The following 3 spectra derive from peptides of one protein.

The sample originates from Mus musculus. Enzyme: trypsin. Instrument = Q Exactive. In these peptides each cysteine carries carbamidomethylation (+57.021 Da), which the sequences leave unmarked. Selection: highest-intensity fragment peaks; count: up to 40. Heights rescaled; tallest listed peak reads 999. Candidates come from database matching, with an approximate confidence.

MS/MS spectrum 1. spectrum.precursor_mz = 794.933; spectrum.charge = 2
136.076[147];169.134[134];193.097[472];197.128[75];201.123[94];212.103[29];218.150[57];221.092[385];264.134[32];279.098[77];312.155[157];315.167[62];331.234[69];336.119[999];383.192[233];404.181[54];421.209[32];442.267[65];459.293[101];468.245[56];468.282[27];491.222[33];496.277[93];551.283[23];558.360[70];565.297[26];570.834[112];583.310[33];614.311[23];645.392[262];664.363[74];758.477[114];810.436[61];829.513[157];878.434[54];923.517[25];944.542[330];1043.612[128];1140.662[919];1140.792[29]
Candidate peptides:
1) GYDLPVDAISVQLAK: 0.99
Fragment annotation:
- 218.150: y2+
- 331.234: y3+
- 459.293: y4+
- 558.360: y5+
- 645.392: y6+
- 758.477: y7+
- 829.513: y8+
- 944.542: y9+
- 1043.612: y10+
- 1140.662: y11+
- 570.834: y11++
- 221.092: b2+
- 336.119: b3+
- 201.123: y2-NH3+
- 442.267: y4-NH3+
- 193.097: a2+
- 169.134: int. PV-CO
- 197.128: int. PV
- 279.098: int. YD
- 312.155: int. PVD
- 315.167: int. SVQ
- 383.192: int. PVDA
- 496.277: int. PVDAI
- 583.310: int. PVDAIS
- 136.076: immonium Y

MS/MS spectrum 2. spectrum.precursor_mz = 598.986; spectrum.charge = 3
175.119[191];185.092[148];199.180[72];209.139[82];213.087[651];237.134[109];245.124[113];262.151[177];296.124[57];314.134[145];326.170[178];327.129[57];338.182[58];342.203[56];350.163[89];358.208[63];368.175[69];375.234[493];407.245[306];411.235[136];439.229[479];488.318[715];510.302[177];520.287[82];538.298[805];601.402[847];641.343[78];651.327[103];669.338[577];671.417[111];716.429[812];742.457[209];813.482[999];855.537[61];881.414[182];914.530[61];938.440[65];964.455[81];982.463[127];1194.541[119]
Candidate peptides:
1) TSIHVMPDTPDILLSR: 0.99
Fragment annotation:
- 175.119: y1+
- 262.151: y2+
- 375.234: y3+
- 488.318: y4+
- 601.402: y5+
- 716.429: y6+
- 813.482: y7+
- 407.245: y7++
- 914.530: y8+
- 439.229: b4+
- 538.298: b5+
- 669.338: b6+
- 881.414: b8+
- 982.463: b9+
- 1194.541: b11+
- 245.124: y2-NH3+
- 358.208: y3-NH3+
- 520.287: b5-H2O+
- 651.327: b6-H2O+
- 326.170: b6-H2O++
- 964.455: b9-H2O+
- 411.235: a4+
- 510.302: a5+
- 641.343: a6+
- 185.092: int. PD-CO
- 209.139: int. HV-CO
- 213.087: int. PD
- 237.134: int. HV
- 296.124: int. PDT-H2O
- 314.134: int. PDT
- 338.182: int. SIH
- 342.203: int. DIL
- 368.175: int. HVM

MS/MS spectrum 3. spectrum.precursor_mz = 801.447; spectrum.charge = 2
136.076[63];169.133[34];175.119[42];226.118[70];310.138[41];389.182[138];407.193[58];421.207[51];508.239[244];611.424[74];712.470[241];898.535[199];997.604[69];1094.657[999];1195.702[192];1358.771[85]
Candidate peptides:
1) DKYTPVADTPILIR: 0.99
Fragment annotation:
- 175.119: y1+
- 611.424: y5+
- 712.470: y6+
- 898.535: y8+
- 997.604: y9+
- 1094.657: y10+
- 1195.702: y11+
- 1358.771: y12+
- 407.193: b3+
- 508.239: b4+
- 226.118: b2-H2O+
- 389.182: b3-H2O+
- 136.076: immonium Y

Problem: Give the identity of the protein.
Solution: Nebulin (Neb, A0A571BF58).